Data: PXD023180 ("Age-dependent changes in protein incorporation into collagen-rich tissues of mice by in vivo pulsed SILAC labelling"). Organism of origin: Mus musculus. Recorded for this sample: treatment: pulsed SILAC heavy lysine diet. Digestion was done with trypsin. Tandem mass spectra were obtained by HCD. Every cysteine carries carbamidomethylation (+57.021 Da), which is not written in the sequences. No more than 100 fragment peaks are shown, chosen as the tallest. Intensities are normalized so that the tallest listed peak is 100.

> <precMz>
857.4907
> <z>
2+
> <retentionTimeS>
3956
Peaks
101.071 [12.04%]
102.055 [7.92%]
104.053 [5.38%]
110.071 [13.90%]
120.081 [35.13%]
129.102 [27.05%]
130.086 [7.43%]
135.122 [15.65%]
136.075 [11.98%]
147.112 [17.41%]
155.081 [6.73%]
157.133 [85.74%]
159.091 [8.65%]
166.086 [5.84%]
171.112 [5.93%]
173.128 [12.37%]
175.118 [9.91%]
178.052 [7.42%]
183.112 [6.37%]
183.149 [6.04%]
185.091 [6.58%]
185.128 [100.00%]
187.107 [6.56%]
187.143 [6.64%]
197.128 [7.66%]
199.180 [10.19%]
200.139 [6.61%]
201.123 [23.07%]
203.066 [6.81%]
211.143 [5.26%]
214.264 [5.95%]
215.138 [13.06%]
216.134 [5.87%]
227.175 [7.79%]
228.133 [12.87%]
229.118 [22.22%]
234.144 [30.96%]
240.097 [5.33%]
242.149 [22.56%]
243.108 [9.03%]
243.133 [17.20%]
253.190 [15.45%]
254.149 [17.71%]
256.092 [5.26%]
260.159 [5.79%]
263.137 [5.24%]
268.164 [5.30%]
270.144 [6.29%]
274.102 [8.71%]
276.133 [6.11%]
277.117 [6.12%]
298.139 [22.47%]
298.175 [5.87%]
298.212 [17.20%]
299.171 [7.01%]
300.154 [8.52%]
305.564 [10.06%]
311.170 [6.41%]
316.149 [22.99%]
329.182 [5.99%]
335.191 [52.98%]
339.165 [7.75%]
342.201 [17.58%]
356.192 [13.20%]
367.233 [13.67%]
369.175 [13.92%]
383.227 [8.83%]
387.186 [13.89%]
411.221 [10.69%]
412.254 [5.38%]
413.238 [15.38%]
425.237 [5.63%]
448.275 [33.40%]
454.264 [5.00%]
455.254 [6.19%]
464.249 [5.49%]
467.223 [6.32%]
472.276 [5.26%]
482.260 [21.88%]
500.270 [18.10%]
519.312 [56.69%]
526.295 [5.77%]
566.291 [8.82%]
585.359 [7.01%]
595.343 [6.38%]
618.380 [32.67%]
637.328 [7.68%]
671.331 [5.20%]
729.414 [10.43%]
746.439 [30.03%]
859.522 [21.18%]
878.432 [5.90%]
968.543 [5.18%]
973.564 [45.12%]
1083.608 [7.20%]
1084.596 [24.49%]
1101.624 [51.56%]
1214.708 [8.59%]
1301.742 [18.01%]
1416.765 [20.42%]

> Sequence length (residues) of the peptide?
Length: 16 residues.

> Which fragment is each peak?
ion	m/z
y1 +K	147.112
y2 +S	234.144
y3 +T	335.191
y4 +L	448.275
y5 +A	519.312
y6 +V	618.380
y7 +Q	746.439
y8 +L	859.522
y9 +N	973.564
y10 +Q	1101.624
y11 +I	1214.708
y12 +S	1301.742
y13 +D	1416.765
b2 +AL	185.128
b3 +L	298.212
b4 +D	413.238
b5 +S	500.270
b9	968.543
y1-H2O	129.102
y1-NH3	130.086
y2-H2O	216.134
y7-NH3	729.414
y10-H2O	1083.608
y10-NH3	1084.596
b5-H2O	482.260
b6-H2O	595.343
a2	157.133
a5	472.276
int(VA)	171.112
int(SI-CO)	173.128
int(SI-H2O)	183.112
int(LT-CO)	187.143
int(LT-H2O)	197.128
int(LL-CO)	199.180
int(NL-CO)	200.139
int(SI)	201.123
int(DS)	203.066
int(LT)	215.138
int(LL)	227.175
int(NL)	228.133
int(LD)	229.118
int(IQ)	242.149
int(QN)	243.108
int(LDS-H2O)	298.139
int(QVA)	299.171
int(SIQ-H2O)	311.170
int(LDS)	316.149
int(SIQ)	329.182
int(LLD)	342.201
int(IQN)	356.192
int(LQVA)	412.254
Imm-Q	101.071

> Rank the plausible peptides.
ALLDSIQNLQVALTSK
Estimated confidence: very high
Alternative assignments: none in contention

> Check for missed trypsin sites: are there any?
None present.